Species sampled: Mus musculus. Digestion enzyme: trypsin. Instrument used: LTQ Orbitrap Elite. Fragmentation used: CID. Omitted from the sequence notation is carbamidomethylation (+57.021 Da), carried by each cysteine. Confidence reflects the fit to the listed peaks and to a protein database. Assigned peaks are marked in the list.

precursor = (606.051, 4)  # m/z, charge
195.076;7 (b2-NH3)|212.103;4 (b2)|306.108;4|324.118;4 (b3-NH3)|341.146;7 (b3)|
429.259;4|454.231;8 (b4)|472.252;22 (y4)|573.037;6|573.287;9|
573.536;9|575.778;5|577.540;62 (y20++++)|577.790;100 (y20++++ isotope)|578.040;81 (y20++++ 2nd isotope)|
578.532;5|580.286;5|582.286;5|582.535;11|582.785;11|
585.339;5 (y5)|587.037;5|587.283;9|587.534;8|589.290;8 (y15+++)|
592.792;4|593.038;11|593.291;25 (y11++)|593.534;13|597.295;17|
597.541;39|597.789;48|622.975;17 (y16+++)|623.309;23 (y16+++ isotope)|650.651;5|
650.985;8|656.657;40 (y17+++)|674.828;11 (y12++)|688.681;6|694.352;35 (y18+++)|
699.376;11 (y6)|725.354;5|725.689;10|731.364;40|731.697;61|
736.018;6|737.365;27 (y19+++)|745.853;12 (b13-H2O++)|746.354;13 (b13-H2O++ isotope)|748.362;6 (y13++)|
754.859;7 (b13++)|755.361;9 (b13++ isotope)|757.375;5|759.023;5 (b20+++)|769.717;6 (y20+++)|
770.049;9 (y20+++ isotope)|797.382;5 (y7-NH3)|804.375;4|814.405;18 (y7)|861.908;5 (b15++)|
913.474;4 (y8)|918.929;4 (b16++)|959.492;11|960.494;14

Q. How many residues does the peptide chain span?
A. Peptide length = 21 residues.

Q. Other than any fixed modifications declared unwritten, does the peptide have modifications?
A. Yes, the peptide bears deamidation on N15.

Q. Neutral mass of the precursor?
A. With 1.00728 as the proton mass, (m/z − 1.00728) × 4 = 2420.175 Da.

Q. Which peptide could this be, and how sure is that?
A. NPEITTNRFYGSQVN[Deamidated]NISHTK (0.90); or NPEITTNRFYGSQVNN[Deamidated]ISHTK (0.10)
These differ only in where the modification sits.